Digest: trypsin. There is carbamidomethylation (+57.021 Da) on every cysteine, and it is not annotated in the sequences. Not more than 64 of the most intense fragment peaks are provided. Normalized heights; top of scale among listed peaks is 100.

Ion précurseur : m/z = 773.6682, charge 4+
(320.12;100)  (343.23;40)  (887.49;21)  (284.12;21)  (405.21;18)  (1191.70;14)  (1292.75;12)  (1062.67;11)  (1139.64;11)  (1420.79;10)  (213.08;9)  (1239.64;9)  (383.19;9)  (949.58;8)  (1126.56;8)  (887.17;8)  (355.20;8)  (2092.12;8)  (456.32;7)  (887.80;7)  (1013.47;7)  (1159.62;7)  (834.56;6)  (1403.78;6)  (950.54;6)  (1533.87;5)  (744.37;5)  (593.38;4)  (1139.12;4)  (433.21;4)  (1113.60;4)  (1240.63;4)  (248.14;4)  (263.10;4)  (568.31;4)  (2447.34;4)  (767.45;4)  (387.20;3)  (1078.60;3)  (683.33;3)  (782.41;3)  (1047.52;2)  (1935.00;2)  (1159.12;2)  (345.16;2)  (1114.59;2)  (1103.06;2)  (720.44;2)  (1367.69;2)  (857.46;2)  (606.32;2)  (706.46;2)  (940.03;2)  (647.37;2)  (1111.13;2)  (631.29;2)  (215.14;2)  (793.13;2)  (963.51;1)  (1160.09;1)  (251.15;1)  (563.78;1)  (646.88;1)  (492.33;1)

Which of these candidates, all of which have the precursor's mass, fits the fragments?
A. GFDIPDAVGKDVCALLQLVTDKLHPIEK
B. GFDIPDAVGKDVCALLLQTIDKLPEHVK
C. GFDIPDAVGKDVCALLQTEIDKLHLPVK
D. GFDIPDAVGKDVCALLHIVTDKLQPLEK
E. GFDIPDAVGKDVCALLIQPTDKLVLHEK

The answer is C. Series b and y, matched ions: 11 for A, 9 for B, 19 for C, 10 for D and 9 for E.

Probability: 0.99
Peaks accounted for: 213.08: internal-PD, 251.15: internal-LH, 263.10: internal-FD, 284.12: internal-PDA, 320.12: b3, 343.23: y3, 345.16: internal-CAL, 383.19: internal-PDAV, 405.21: a4, 433.21: b4, 456.32: y4, 492.33: internal-KLHL, 568.31: internal-PDAVGK, 593.38: y5, 646.88: y11²⁺, 706.46: y6, 767.45: y13²⁺, 834.56: y7, 887.17: y24³⁺, 949.58: y8, 1062.67: y9, 1139.12: y20²⁺, 1191.70: y10, 1292.75: y11, 1403.78: y12-NH3, 1420.79: y12, 1533.87: y13, 2092.12: y18, 2447.34: y22